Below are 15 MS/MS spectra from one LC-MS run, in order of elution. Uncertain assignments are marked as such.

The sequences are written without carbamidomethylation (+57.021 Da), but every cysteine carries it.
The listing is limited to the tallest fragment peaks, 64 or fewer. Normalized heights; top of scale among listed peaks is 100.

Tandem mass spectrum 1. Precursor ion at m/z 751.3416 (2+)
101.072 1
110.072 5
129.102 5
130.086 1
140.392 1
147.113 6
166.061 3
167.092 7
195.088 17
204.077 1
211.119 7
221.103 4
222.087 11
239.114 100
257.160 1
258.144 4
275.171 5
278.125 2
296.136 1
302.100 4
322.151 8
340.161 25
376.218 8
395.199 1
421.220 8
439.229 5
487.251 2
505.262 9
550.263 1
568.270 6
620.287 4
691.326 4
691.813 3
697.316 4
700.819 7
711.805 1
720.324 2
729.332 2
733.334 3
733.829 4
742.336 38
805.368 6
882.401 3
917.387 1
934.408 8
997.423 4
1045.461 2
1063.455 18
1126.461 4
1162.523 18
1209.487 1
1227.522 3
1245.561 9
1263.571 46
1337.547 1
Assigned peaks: y1+ (147.11); y2+ (275.17); y3+ (376.22); y4+ (505.26); y5+ (620.29); y6+ (691.33); y7+ (805.37); y8+ (934.41); y9+ (1063.46); y10+ (1162.52); y11+ (1263.57); y12++ (700.82); b2+ (239.11); b3+ (340.16); b4+ (439.23); b5+ (568.27); b6+ (697.32); b8+ (882.40); b9+ (997.42); b10+ (1126.46); b11+ (1227.52); y1-H2O+ (129.10); y1-NH3+ (130.09); y2-H2O+ (257.16); y2-NH3+ (258.14); y4-H2O+ (487.25); y8-NH3+ (917.39); y11-H2O+ (1245.56); y12-H2O++ (691.81); b2-H2O+ (221.10); b3-H2O+ (322.15); b4-H2O+ (421.22); b5-H2O+ (550.26); b12-H2O+ (1337.55); a2+ (211.12); prec-H2O++ (742.34); imm Q (101.07); imm H (110.07)
Best match: THTVEENADETQK
Match confidence: high
Formula: C60H96N18O27; Monoisotopic mass: 1500.6692 Da; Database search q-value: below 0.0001; Precursor neutral mass: 1500.669 Da

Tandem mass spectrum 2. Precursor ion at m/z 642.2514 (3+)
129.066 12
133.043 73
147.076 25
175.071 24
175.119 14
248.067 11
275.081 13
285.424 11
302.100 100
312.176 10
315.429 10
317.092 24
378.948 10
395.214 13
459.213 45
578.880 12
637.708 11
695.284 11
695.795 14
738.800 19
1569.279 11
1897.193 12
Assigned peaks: y1+ (175.12); y2+ (312.18); y3+ (459.21); y12++ (695.28); y13++ (738.80); b2+ (175.07); y3-CH4SO+ (395.21); b3-H2O+ (317.09); a2+ (147.08); imm C(cam) (133.04)
Best match: SSCNSGSEEENDAVM[+15.9949]HR
Match confidence: fairly high
Formula: C71H113N25O34S2; Monoisotopic mass: 1923.7323 Da; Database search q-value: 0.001; Precursor neutral mass: 1923.732 Da

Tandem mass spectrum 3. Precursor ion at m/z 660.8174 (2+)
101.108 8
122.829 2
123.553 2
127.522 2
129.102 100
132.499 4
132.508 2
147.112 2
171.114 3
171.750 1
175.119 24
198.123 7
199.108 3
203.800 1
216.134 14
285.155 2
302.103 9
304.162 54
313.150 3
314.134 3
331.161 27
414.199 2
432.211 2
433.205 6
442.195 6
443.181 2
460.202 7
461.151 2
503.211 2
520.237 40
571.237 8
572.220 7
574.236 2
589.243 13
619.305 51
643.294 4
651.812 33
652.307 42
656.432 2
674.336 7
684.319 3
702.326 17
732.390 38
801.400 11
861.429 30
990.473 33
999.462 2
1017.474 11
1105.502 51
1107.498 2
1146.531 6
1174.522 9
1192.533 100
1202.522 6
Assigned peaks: y1+ (175.12); y2+ (304.16); y3+ (433.21); y4+ (520.24); y5+ (619.31); y6+ (732.39); y7+ (861.43); y8+ (990.47); y9+ (1105.50); y10+ (1192.53); b2+ (216.13); b3+ (331.16); b4+ (460.20); b5+ (589.24); b6+ (702.33); b7+ (801.40); b9+ (1017.47); y4-NH3+ (503.21); y10-H2O+ (1174.52); b2-H2O+ (198.12); b2-NH3+ (199.11); b3-H2O+ (313.15); b3-NH3+ (314.13); b4-H2O+ (442.20); b4-NH3+ (443.18); b5-H2O+ (571.24); b5-NH3+ (572.22); b6-H2O+ (684.32); b9-H2O+ (999.46); a1+ (101.11); a4+ (432.21); a6+ (674.34); prec-H2O++ (651.81); prec-NH3++ (652.31); internal SDEE (461.15)
Best match: KSDEEIVSEER
Match confidence: high
Formula: C53H89N15O24; Monoisotopic mass: 1319.6205 Da; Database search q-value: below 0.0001; Precursor neutral mass: 1319.620 Da

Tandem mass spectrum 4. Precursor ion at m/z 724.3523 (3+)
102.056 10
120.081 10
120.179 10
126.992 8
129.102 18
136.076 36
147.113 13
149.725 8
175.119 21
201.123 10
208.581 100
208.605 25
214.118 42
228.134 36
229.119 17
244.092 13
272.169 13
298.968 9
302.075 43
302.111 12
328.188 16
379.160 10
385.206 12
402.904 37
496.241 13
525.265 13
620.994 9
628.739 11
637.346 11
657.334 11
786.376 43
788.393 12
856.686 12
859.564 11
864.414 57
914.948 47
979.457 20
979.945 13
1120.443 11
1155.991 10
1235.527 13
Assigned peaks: y1+ (175.12); y11++ (657.33); y13++ (786.38); y15++ (864.41); y16++ (914.95); y17++ (979.46); b2+ (214.12); imm E (102.06); imm Y (136.08)
Best match: VNETGVEELNPYPDRPGER
Match confidence: fairly high
Formula: C92H143N27O34; Monoisotopic mass: 2170.0291 Da; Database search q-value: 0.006; Precursor neutral mass: 2170.035 Da

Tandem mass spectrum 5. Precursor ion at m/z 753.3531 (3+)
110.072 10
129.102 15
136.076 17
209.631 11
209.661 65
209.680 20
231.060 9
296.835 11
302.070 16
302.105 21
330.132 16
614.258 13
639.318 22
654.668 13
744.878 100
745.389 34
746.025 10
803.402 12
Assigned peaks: y14++ (744.88); b2+ (231.06); b3+ (330.13); y12-NH3++ (639.32); imm H (110.07); imm Y (136.08)
Best match: DDVYNYPPGHNTLGDLPQSR
Match confidence: low
Precursor neutral mass: 2257.037 Da

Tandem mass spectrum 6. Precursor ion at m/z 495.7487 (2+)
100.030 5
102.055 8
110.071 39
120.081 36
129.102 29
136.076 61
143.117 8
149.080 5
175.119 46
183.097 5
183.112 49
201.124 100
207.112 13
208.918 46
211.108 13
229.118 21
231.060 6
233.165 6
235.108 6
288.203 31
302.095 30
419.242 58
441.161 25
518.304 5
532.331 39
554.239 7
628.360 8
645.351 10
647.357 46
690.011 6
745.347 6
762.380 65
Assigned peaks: y1+ (175.12); y2+ (288.20); y3+ (419.24); y4+ (532.33); y5+ (647.36); y6+ (762.38); b2+ (229.12); y6-NH3+ (745.35); b2-H2O+ (211.11); b4-H2O+ (441.16); b5-H2O+ (554.24); a1+ (102.06); a2+ (201.12); internal DD (231.06)
Best match: EVDDLMIR
Match confidence: high
Formula: C41H71N11O15S; Monoisotopic mass: 989.4852 Da; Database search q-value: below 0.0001; Precursor neutral mass: 989.483 Da

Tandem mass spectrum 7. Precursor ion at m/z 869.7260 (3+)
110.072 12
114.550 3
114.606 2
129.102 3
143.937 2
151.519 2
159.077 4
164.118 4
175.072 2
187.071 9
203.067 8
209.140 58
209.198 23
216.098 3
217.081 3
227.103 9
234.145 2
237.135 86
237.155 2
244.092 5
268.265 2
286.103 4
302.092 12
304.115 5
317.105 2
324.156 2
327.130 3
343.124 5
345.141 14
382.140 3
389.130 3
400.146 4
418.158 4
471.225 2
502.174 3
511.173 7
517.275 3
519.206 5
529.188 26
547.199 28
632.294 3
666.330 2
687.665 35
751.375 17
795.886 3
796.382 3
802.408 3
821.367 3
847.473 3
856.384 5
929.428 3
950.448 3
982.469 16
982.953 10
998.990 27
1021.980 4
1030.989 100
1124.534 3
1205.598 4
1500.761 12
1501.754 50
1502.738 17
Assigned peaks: y7+ (847.47); y9++ (517.28); y11+ (1205.60); y16++ (795.89); y19++ (982.47); y20++ (1030.99); b2+ (203.07); b3+ (304.12); b5+ (418.16); b6+ (547.20); y1-H2O+ (129.10); y20-CH4SO++ (998.99); y20-H2O++ (1021.98); b3-H2O+ (286.10); b4-H2O+ (343.12); b5-H2O+ (400.15); b6-H2O+ (529.19); a2+ (175.07); a6+ (519.21); internal TGG (216.10); internal GGE (244.09); internal EPP (324.16); internal TGGE (345.14); internal PPEF (471.23); y16++ iso1 (796.38)
Best match: SDTGGEPPEFGAAADGDADRNM[+15.9949]ILGK
Match confidence: fairly high
Formula: C107H167N31O43S; Monoisotopic mass: 2606.1555 Da; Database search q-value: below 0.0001; Precursor neutral mass: 2606.156 Da

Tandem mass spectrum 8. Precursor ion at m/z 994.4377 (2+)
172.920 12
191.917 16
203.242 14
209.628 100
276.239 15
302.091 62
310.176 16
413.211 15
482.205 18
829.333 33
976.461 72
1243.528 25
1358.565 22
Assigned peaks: y2+ (310.18); y6+ (829.33); y10+ (1243.53); y11+ (1358.57)
Best match: QFGPSLDNSNVTCEEYK
Match confidence: fairly high
Formula: C84H126N22O32S; Monoisotopic mass: 1986.8629 Da; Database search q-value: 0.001; Precursor neutral mass: 1986.861 Da

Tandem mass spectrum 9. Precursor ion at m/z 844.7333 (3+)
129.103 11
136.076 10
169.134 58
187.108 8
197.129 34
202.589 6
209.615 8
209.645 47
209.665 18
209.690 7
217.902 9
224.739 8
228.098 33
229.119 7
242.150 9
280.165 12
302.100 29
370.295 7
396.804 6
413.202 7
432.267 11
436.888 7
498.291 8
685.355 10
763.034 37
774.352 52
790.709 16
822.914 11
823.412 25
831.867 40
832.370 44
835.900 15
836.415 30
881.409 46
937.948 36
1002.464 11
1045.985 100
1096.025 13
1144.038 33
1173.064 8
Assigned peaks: y14++ (774.35); y15++ (831.87); y16++ (881.41); y17++ (937.95); y18++ (1002.46); y19++ (1045.99); y21++ (1144.04); y21+++ (763.03); b3-H2O+ (228.10); internal PVSE (413.20); y15++ iso1 (832.37)
Best match: GSTPVSELVDGQITSQDDERGEGR
Match confidence: fairly high
Formula: C101H166N32O44; Monoisotopic mass: 2531.1736 Da; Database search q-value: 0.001; Precursor neutral mass: 2531.178 Da

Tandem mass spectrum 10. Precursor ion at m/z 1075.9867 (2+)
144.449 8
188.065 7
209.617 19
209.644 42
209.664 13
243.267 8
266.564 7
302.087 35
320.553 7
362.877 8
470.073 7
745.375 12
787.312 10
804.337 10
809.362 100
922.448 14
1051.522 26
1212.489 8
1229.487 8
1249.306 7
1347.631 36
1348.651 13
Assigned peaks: y7+ (809.36); y8+ (922.45); y12+ (1347.63); b8+ (804.34); b8-NH3+ (787.31); b12-NH3+ (1212.49)
Best match: TSGDVETNPNDVLPEGFM[+15.9949]GR
Match confidence: low
Precursor neutral mass: 2149.959 Da

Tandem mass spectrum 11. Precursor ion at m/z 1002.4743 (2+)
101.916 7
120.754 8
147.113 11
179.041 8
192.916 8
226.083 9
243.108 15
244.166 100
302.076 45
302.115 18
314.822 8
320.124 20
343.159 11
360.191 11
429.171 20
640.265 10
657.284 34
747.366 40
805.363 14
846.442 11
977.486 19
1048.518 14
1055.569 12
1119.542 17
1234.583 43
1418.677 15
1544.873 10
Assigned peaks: y1+ (147.11); y2+ (244.17); y7+ (747.37); y8+ (846.44); y9+ (977.49); y10+ (1048.52); y11+ (1119.54); y12+ (1234.58); b3+ (343.16); b6+ (657.28); b6-NH3+ (640.27); internal NQ (243.11); internal NQDA (429.17)
Best match: VENQDAIDAAMVGM[+15.9949]LADPK
Match confidence: high
Formula: C83H138N22O31S2; Monoisotopic mass: 2002.9340 Da; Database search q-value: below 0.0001; Precursor neutral mass: 2002.934 Da

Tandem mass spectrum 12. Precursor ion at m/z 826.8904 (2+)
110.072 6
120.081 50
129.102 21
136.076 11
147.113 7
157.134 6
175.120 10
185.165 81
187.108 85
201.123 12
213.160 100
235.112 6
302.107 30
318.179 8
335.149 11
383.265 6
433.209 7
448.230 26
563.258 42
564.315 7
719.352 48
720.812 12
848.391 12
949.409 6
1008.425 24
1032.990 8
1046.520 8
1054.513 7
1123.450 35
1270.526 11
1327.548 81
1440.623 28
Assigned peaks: y1+ (175.12); y2+ (335.15); y3+ (448.23); y4+ (563.26); y6+ (719.35); y7+ (848.39); y8+ (1008.43); y9+ (1123.45); y10+ (1270.53); y11+ (1327.55); y12+ (1440.62); y12++ (720.81); b2+ (213.16); b4+ (383.27); a2+ (185.17); internal IGF (318.18); internal IGFD (433.21); imm F (120.08)
Best match: LVIGFDCEGVDLCR
Match confidence: high
Formula: C70H113N19O23S2; Monoisotopic mass: 1651.7698 Da; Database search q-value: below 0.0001; Precursor neutral mass: 1651.766 Da

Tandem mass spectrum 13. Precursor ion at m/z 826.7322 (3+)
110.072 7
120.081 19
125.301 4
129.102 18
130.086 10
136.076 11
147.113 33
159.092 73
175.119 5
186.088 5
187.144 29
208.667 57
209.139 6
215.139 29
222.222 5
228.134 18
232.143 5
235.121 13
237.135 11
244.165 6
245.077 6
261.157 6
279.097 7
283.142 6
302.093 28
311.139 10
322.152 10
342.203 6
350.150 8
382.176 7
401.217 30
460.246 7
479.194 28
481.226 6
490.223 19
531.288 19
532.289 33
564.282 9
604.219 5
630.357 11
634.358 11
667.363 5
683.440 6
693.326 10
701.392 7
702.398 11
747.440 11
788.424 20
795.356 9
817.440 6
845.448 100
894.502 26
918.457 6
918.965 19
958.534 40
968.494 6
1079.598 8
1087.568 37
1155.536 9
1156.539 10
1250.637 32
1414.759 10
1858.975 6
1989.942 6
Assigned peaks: y1+ (147.11); y3++ (187.14); y5+ (634.36); y6+ (747.44); y7+ (894.50); y9+ (1079.60); b2+ (235.12); b6+ (795.36); b10+ (1155.54); y1-H2O+ (129.10); y1-NH3+ (130.09); y6-CH4SO+ (683.44); b8-H2O++ (490.22); imm H (110.07); imm F (120.08); imm W (159.09); b10+ iso1 (1156.54)
Best match: HPWNIM[+15.9949]TTSADEGQFLNM[+15.9949]LIK
Match confidence: fairly high
Formula: C109H168N28O34S2; Monoisotopic mass: 2477.1719 Da; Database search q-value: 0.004; From protein: Caffeoyl-CoA O-methyltransferase 1 (CCOAOMT1, O49499); Precursor neutral mass: 2477.175 Da

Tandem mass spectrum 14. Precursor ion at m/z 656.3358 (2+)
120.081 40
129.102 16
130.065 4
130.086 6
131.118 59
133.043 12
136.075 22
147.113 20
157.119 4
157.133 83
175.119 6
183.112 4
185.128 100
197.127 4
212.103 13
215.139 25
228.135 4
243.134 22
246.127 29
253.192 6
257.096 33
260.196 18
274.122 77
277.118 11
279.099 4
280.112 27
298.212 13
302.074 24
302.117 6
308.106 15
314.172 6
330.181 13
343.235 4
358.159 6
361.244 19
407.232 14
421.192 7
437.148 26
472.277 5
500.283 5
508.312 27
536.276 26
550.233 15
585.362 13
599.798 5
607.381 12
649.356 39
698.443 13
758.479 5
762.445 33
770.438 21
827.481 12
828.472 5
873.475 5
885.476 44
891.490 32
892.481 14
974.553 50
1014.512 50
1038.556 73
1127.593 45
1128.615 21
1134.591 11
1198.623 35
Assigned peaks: y1+ (147.11); y2+ (260.20); y3+ (407.23); y4+ (536.28); y5+ (649.36); y6+ (762.45); y7+ (891.49); y8+ (1038.56); y9++ (599.80); b2+ (274.12); b3+ (421.19); b4+ (550.23); y1-H2O+ (129.10); y1-NH3+ (130.09); y3-CH4SO+ (343.24); y4-CH4SO+ (472.28); y5-CH4SO+ (585.36); y6-CH4SO+ (698.44); y7-H2O+ (873.48); y8-CH4SO+ (974.55); y9-CH4SO+ (1134.59); a2+ (246.13); internal CFE (437.15); imm F (120.08); imm C(cam) (133.04)
Best match: ICFELLEM[+15.9949]LK
Match confidence: high
Formula: C59H98N12O17S2; Monoisotopic mass: 1310.6614 Da; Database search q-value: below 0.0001; Precursor neutral mass: 1310.657 Da
Likely interfering peptide: IALEDYVFTLK, 2+, precursor 656.36. Ions: b2+ (185.13); b3+ (298.21); y3+ (361.24); y4+ (508.31); y5+ (607.38); y7+ (885.48); y8+ (1014.51); y9+ (1127.59)

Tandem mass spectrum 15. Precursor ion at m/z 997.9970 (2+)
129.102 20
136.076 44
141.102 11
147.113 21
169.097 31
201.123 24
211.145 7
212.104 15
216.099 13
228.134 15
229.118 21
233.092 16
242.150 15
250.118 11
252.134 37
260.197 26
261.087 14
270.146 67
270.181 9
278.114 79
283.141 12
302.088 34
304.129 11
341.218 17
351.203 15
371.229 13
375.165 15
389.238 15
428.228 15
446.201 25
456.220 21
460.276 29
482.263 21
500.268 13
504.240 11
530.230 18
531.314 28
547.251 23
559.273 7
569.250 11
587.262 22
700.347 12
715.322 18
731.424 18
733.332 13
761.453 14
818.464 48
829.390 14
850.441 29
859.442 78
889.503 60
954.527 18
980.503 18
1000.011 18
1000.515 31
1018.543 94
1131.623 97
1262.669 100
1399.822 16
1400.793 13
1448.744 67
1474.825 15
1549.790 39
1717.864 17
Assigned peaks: y1+ (147.11); y2+ (260.20); y3+ (389.24); y4+ (460.28); y5+ (531.31); y7+ (731.42); y8+ (818.46); y9+ (889.50); y10+ (1018.54); y11+ (1131.62); y12+ (1262.67); y13+ (1448.74); y14+ (1549.79); y16+ (1717.86); y16++ (859.44); b2+ (278.11); b3+ (375.17); b4+ (446.20); b5+ (547.25); b6+ (733.33); y1-H2O+ (129.10); y3-H2O+ (371.23); y16-H2O++ (850.44); b2-NH3+ (261.09); b5-NH3+ (530.23); b6-H2O+ (715.32); a2+ (250.12); internal PA-CO (141.10); internal PA (169.10); internal SL (201.12); internal NP (212.10); internal PAT-H2O (252.13); internal PAT (270.15); internal NPA (283.14); internal PATWM (587.26); internal PATWML (700.35); imm Y (136.08)
Best match: YNPATWMLEASSLAAELK
Match confidence: high
Formula: C90H139N21O28S; Monoisotopic mass: 1993.9819 Da; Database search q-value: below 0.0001; Precursor neutral mass: 1993.979 Da

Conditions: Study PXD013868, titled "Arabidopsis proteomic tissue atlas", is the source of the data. The analysed material came from Arabidopsis thaliana. Sample conditions: strain: Columbia-0; genotype: wild type. Protein digestion was performed with trypsin. The peptide ions were fragmented by HCD; the mass spectrometer was Q Exactive HF.